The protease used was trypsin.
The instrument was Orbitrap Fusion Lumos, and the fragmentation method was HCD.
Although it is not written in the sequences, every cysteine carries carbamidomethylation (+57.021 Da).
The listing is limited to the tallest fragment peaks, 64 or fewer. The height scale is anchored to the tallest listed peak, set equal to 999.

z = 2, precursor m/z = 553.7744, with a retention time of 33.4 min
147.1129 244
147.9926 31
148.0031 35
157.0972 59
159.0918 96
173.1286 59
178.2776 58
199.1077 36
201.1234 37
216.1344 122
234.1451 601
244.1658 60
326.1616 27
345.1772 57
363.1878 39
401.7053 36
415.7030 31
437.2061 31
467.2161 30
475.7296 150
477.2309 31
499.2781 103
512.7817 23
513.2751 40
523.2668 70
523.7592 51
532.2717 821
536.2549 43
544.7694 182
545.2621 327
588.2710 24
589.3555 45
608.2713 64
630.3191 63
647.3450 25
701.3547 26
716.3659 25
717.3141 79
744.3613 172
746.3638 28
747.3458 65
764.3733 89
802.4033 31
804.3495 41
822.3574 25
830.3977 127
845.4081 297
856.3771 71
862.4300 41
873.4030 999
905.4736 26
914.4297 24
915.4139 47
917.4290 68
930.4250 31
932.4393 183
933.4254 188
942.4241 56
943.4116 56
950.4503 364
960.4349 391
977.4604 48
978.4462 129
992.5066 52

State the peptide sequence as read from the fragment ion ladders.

Precursor m/z = 553.7744, charge = 2+, neutral mass = 1105.534 Da.

y ladder from the C-terminus, baseline water + proton = 19.018:
y1 147.1129: +128.0951 = K
y2 234.1451: +87.0322 = S
y3 363.1878: +129.0427 = E
y4 477.2309: +114.0431 = N
y5 608.2713: +131.0404 = M
y6 764.3733: +156.1020 = R
y7 950.4503: +186.0770 = W
Last y ion to whole peptide (MH+): 156.09 = maybe R, or G + V; order not shown

b-ion ladder, read starting at the N-terminus, from a single proton (1.007):
b? 157.0972: +156.0899 = maybe R, or G + V; order not shown
b? 499.2781: +342.1809 = maybe R + W; order not shown
b? 630.3191: +131.0410 = M
b? 744.3613: +114.0422 = N
b? 873.4030: +129.0417 = E
b? 960.4349: +87.0319 = S
MH+ less water exceeds the last b ion by 128.10, corresponding to K

What the steps support is <156.0899>WRMNESK; they leave the rest open.

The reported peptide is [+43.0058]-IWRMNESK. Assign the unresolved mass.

[+43.0058]-I weighs 156.090, for the gap of 156.0899.
Whole peptide: calculated 1105.534 Da, measured 1105.534.

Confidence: 0.90
Identified fragments:
147.1129,y1
234.1451,y2
363.1878,y3
477.2309,y4
608.2713,y5
764.3733,y6
950.4503,y7
475.7296,y7++
157.0972,b1
499.2781,b3
630.3191,b4
744.3613,b5
873.4030,b6
437.2061,b6++
960.4349,b7
216.1344,y2-H2O
345.1772,y3-H2O
746.3638,y6-H2O
747.3458,y6-NH3
932.4393,y7-H2O
933.4254,y7-NH3
467.2161,y7-NH3++
856.3771,b6-NH3
942.4241,b7-H2O
943.4116,b7-NH3
716.3659,a5
845.4081,a6
544.7694,parent-H2O++
545.2621,parent-NH3++
588.2710,int(WRMN)
159.0918,W immonium